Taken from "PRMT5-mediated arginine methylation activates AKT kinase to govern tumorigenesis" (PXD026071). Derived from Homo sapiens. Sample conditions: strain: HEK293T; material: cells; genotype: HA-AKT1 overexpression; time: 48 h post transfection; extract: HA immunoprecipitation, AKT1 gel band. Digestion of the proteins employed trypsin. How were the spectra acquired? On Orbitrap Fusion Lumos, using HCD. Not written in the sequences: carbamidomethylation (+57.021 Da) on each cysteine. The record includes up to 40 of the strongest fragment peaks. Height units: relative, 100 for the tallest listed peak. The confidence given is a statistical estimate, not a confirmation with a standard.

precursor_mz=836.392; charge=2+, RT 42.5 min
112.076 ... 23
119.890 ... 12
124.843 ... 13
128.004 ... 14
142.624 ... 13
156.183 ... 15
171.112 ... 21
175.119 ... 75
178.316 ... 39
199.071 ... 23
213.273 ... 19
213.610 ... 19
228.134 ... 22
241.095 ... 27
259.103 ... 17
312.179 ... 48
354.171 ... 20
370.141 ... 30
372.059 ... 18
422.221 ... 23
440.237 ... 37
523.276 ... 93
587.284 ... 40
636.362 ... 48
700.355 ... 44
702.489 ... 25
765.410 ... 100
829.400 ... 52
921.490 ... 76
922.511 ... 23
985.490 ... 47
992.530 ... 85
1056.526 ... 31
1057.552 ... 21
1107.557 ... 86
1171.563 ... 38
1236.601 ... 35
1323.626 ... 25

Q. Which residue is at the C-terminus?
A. Arginine (R)

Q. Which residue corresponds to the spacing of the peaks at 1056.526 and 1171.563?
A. The residue mass of aspartate (D) is 115.027, which matches the gap of 115.037.

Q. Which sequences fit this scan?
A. LGGGSEDAK[Formyl]EIM[Oxidation]QHR (90%)

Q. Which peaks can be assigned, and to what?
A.
b2 171.11
y1 175.12
b3 228.13
internal GGGS 259.10
y2 312.18
y3 440.24
y4-CH4SO 523.28
y5-CH4SO 636.36
y5 700.36
y6 829.40
y7-CH4SO 921.49
y7 985.49
y8-CH4SO 992.53
y8 1056.53
y9-CH4SO 1107.56
y9 1171.56
y10-CH4SO 1236.60
y11-CH4SO 1323.63

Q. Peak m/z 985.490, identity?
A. The ion observed at m/z 985.490 is y7. It represents the last 7 residues (KEIMQHR), charge 1+.

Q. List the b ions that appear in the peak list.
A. b2 and b3.

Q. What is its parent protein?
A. RAC-alpha serine/threonine-protein kinase (AKT1, P31749), residues 392 to 406.